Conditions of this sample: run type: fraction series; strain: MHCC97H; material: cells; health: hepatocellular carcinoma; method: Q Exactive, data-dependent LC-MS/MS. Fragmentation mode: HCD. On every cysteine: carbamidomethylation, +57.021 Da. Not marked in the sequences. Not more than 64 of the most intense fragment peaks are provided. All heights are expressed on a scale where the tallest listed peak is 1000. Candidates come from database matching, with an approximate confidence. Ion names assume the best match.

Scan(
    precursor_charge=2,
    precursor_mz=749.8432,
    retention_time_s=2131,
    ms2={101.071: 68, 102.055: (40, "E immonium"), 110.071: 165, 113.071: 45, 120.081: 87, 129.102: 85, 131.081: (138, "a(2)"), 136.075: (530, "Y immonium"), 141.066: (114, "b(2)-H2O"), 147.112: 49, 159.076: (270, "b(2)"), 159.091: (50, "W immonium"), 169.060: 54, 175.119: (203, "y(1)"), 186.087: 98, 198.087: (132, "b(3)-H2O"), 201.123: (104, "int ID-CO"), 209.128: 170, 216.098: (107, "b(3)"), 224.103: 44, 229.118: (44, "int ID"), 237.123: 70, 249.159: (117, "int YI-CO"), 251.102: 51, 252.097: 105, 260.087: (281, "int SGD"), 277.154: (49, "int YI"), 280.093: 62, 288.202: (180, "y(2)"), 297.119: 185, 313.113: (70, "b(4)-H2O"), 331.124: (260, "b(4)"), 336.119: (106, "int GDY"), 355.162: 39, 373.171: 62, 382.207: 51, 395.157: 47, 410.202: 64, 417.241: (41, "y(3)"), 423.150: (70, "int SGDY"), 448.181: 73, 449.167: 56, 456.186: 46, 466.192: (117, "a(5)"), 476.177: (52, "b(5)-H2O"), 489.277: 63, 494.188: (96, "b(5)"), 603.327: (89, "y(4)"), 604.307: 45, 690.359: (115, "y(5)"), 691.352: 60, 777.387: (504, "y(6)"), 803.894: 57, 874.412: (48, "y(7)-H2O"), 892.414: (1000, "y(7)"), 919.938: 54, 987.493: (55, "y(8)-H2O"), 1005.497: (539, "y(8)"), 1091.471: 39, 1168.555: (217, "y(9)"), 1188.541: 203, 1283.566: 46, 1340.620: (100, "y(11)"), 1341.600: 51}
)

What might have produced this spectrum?
ASGDYIDSSWELR
Chance of being right: 99%

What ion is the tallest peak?
m/z 892.414 is identified as y(7), representing the last 7 residues (DSSWELR), charge 1+.